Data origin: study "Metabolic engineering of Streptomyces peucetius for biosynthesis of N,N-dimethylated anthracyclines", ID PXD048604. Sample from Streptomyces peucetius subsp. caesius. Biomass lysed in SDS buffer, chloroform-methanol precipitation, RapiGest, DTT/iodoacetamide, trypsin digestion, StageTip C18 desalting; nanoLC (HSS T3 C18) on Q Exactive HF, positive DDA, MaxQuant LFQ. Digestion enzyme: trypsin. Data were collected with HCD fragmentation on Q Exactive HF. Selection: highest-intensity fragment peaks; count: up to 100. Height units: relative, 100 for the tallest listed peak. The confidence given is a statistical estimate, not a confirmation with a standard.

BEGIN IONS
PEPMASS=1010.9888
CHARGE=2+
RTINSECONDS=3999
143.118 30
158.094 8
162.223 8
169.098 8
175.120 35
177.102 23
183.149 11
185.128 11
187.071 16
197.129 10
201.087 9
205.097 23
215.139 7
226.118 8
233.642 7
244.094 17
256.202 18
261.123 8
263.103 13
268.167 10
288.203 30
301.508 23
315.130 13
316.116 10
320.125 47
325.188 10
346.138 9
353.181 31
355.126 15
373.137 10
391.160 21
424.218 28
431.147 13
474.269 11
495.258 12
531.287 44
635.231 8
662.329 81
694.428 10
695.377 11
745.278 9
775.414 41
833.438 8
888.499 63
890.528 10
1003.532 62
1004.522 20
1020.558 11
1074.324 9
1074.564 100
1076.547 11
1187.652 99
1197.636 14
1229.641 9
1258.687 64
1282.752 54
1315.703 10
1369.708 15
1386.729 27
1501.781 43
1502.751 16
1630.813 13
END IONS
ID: GFDAEDQALADLIMGGELR [confident]
Modified residues: none; Calculated monoisotopic mass: 2019.9572 Da; Bonds covered: 16 of 18; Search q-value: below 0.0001; Protein: 3-hydroxyacyl-CoA dehydrogenase NAD-binding domain-containing protein (OGH68_29135, A0ABY6IHF2); Neutral mass: 2019.963 Da; Order taken from the database: G1-F2, G16-E17
Peaks accounted for:
m/z 1074.564: y10
m/z 1187.652: y11
m/z 662.329: y6
m/z 1258.687: y12
m/z 888.499: y8
m/z 1003.532: y9
m/z 320.125: b3
m/z 531.287: y5
m/z 1501.781: y14
m/z 775.414: y7
m/z 175.120: y1
m/z 288.203: y2
m/z 205.097: b2
m/z 177.102: a2
m/z 391.160: b4
m/z 244.094: internal-DQ
m/z 187.071: internal-DA
m/z 355.126: internal-EDQ-18
m/z 1369.708: y13-17
m/z 315.130: internal-DQA
m/z 1630.813: y15
m/z 263.103: internal-FD
m/z 474.269: y4
m/z 185.128: internal-AL
m/z 373.137: internal-EDQ
m/z 316.116: internal-DAE
m/z 201.087: internal-AE
m/z 745.278: b7-18
m/z 635.231: b6
m/z 158.094: y1-17